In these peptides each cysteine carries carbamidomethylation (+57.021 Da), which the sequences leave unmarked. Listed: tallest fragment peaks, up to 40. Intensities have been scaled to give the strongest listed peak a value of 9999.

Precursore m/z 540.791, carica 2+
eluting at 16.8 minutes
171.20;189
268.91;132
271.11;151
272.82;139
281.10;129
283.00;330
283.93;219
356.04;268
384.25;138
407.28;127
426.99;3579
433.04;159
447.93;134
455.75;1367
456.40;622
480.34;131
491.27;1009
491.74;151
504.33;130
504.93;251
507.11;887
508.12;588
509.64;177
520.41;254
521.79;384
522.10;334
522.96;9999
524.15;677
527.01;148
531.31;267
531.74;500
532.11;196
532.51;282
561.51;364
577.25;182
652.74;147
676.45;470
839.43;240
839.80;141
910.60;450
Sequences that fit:
  VAAYDKTQGK [0.99]
Mods: none | Bonds covered: 5 of 9 | Neutral mass: 1079.567 Da | Residues the ladder does not order: K6-K10
Interpreted peaks:
171.20;189 [none]
268.91;132 [none]
271.11;151 [none]
272.82;139 [none]
281.10;129 [none]
283.00;330 [none]
283.93;219 [none]
356.04;268 [none]
384.25;138 [none]
407.28;127 [none]
426.99;3579 [none]
433.04;159 [none]
447.93;134 [none]
455.75;1367 [y8^2+]
456.40;622 [none]
480.34;131 [none]
491.27;1009 [y9^2+]
491.74;151 [none]
504.33;130 [none]
504.93;251 [none]
507.11;887 [none]
508.12;588 [none]
509.64;177 [none]
520.41;254 [b5]
521.79;384 [none]
522.10;334 [none]
522.96;9999 [none]
524.15;677 [none]
527.01;148 [none]
531.31;267 [none]
531.74;500 [none]
532.11;196 [none]
532.51;282 [none]
561.51;364 [y5]
577.25;182 [none]
652.74;147 [none]
676.45;470 [y6]
839.43;240 [y7]
839.80;141 [none]
910.60;450 [y8]

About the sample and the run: The sample material stems from Arabidopsis thaliana. Conditions of this sample: strain: Col-0; material: seedlings; time: 12 days growth; extract: Strep-Tactin affinity purification of TST-AGO1 complexes. Cleaved with trypsin. Mass spectrometer: Orbitrap Fusion. Fragmentation method: CID. Fragments were measured at unit resolution, so match them within 0.5 m/z.